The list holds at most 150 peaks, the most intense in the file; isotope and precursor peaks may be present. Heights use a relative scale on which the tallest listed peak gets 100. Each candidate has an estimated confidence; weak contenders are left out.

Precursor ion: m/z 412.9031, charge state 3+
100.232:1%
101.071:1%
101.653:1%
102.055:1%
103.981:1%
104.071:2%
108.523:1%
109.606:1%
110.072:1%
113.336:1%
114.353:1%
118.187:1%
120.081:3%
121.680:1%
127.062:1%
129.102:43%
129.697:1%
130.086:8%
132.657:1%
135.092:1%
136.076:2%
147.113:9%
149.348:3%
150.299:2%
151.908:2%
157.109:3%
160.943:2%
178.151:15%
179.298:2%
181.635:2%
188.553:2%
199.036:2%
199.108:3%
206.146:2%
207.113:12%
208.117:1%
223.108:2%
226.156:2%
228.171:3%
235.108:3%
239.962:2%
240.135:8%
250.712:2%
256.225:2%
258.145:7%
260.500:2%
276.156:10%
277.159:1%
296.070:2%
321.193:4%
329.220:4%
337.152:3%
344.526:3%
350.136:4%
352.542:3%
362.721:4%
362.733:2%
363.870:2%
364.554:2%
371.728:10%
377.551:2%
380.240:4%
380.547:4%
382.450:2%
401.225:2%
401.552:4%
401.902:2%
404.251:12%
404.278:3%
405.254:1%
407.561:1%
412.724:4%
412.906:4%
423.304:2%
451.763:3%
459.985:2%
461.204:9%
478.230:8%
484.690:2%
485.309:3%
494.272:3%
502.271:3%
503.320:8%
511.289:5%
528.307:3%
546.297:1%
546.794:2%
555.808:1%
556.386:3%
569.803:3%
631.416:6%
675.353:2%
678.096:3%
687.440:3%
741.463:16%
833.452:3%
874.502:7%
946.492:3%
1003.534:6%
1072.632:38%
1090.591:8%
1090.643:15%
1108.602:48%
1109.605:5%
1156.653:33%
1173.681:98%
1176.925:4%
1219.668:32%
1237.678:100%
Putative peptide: KSFDQKVKEK
P(correct): 99%
Alternative assignments: nothing close
Chemical formula: C55H93N15O17
Calculated monoisotopic mass: 1235.6874 Da
Mass error: +0.1 ppm
Explained intensity: 33%
Backbone bonds with an ion: 9 of 9
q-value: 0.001
Measured neutral mass: 1235.687 Da
Interpreted peaks: 147.113 y1, 276.156 y2, 404.251 y3, 503.320 y4, 631.416 y5, 380.240 y6^2+, 874.502 y7, 511.289 y8^2+, 1108.602 y9, 478.230 b4, 833.452 b7, 1090.591 b9, 129.102 y1-18, 130.086 y1-17, 258.145 y2-18, 485.309 y4-18, 741.463 y6-18, 371.728 y6-17^2+, 546.297 y9-17^2+, 199.108 b2-17, 461.204 b4-17, 412.906 precursor^3+, 350.136 internal SFD, 101.071 imm Q, 102.055 imm E, 120.081 imm F, 277.159 y2 isotope, 405.254 y3 isotope, 1109.605 y9 isotope

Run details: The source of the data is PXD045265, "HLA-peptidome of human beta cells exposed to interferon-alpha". The sample is from Homo sapiens. Sample conditions: strain: ECN90 beta-cell line; material: pancreatic beta cells; treatment: interferon-alpha; fraction: odd HPLC fractions pool. No enzymatic digestion preceded the measurement of these peptides. The experiment used Q Exactive HF as its mass spectrometer.